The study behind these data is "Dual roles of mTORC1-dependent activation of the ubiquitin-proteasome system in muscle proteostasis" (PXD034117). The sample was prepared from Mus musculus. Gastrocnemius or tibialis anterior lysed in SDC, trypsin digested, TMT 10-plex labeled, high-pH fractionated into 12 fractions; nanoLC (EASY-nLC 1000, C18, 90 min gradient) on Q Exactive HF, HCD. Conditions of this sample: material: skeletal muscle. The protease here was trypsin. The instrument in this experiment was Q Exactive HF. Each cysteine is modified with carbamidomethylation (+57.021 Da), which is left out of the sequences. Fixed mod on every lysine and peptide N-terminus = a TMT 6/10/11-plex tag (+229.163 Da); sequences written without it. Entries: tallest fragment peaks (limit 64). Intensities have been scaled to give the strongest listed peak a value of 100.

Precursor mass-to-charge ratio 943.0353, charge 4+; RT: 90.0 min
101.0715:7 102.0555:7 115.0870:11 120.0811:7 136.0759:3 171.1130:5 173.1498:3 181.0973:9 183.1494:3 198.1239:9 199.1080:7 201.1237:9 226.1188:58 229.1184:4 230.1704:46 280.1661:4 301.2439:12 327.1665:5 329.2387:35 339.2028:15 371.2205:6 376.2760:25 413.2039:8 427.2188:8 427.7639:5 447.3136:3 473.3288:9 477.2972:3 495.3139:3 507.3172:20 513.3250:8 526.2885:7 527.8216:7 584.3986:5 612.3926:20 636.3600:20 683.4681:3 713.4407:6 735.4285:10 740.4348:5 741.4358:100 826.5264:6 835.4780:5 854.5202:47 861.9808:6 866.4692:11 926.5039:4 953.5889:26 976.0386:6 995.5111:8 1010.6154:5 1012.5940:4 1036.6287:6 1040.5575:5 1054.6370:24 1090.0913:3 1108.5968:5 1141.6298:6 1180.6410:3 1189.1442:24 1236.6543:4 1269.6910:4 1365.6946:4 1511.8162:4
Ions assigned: 101.0715 [immonium Q], 102.0555 [immonium E], 171.1130 [internal TP-CO], 181.0973 [internal TP-H2O], 198.1239 [internal PQ-CO], 199.1080 [internal TP], 201.1237 [internal VT], 226.1188 [internal PQ], 229.1184 [internal VE], 230.1704 [cleaved tag], 301.2439 [a1], 327.1665 [internal TPQ], 329.2387 [b1], 339.2028 [internal PQL], 376.2760 [y1], 413.2039 [internal PSVE], 427.2188 [internal PTVE], 495.3139 [b3-H2O], 507.3172 [y2], 513.3250 [b3], 526.2885 [internal PSVEI], 584.3986 [a4], 612.3926 [b4], 636.3600 [y3], 713.4407 [a5], 735.4285 [y4], 741.4358 [b5], 826.5264 [a6], 854.5202 [b6], 861.9808 [y10^2], 866.4692 [y5], 926.5039 [y11^2], 953.5889 [b7], 976.0386 [y12^2], 995.5111 [y6], 1036.6287 [b8-H2O], 1040.5575 [y13^2], 1054.6370 [b8], 1090.0913 [y14^2], 1108.5968 [y7], 1180.6410 [y16-NH3^2], 1189.1442 [y16^2], 1236.6543 [y8], 1365.6946 [y9]
Putative peptide: VPSVEIVTPQLPTVEVEKEQLEMVEMK, probability 99%
Modified residues: only the fixed ones; Elemental formula: C160[13C]12H289N34[15N]3O51S2; Monoisotopic mass: 3768.0913 Da; Precursor error: +5.5 ppm; Intensity explained: 87%; Backbone bonds with an ion: 22 of 26; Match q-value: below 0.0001; Species: Mus musculus; Stretches of unproven order: P2-S3, P9-L11, P12-T13